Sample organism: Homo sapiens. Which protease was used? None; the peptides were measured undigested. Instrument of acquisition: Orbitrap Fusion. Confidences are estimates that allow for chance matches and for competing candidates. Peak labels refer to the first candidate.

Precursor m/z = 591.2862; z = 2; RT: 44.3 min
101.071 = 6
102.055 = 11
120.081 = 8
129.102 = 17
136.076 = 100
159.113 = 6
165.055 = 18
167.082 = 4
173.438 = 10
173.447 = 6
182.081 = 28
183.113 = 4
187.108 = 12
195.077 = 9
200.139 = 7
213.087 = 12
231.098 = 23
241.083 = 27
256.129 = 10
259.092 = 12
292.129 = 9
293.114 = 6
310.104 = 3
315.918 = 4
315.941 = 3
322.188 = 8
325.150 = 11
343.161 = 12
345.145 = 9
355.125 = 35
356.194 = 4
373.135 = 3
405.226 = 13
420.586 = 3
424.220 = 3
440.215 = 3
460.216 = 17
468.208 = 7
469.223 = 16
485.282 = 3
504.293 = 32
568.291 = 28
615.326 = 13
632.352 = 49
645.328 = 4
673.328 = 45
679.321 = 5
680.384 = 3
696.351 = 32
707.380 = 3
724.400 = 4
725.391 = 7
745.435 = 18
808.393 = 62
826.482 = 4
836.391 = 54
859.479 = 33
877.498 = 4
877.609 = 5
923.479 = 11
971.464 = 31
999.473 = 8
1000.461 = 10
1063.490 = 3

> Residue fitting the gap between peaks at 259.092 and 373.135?
They sit 114.043 apart, and that matches asparagine (N) (residue mass 114.043).

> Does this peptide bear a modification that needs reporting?
Yes, it bears oxidation on M7.

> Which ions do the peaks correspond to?
y2 +RF 322.188 | y3 +M[Oxidation] 469.223 | y4 +V 568.291 | y5 +Q 696.351 | y7 +NL 923.479 | b2 +EE 259.092 | b3 +N 373.135 | y3-CH4SO 405.226 | y4-CH4SO 504.293 | y5-CH4SO 632.352 | y5-NH3 679.321 | y6-CH4SO 745.435 | y7-CH4SO 859.479 | b2-H2O 241.083 | b3-H2O 355.125 | b4-H2O 468.208 | a1 102.055 | a2 231.098 | a3 345.145 | internal NLQ 356.194 | immonium Q 101.071 | immonium F 120.081

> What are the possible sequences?
EENLQVM[Oxidation]RF
ID confidence: secure
Competing matches: none close

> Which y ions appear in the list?
y2, y3, y4, y5 and y7.